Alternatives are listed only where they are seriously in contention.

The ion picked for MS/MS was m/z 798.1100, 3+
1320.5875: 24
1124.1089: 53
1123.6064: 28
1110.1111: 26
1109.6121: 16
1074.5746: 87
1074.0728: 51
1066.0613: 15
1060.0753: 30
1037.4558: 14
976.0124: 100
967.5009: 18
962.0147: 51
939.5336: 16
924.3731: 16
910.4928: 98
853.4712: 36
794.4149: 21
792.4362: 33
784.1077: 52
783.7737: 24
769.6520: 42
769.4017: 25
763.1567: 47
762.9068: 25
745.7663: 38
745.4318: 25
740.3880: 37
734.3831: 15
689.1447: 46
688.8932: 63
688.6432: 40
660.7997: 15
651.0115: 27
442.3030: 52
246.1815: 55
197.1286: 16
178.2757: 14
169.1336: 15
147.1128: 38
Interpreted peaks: no assignments
Matches: no reliable match

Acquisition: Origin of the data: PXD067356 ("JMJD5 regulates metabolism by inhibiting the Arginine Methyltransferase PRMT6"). Species listed for the study: Homo sapiens and Mus musculus. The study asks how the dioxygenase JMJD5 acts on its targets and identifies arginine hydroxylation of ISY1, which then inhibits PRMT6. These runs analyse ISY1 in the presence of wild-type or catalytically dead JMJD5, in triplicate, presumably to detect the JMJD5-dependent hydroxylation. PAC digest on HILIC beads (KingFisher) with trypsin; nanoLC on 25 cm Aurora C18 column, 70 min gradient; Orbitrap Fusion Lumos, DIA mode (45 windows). Sample conditions: genotype: JMJD5 catalytically dead mutant. Protease: trypsin. For these measurements the instrument was Orbitrap Fusion Lumos and fragmentation was done by HCD.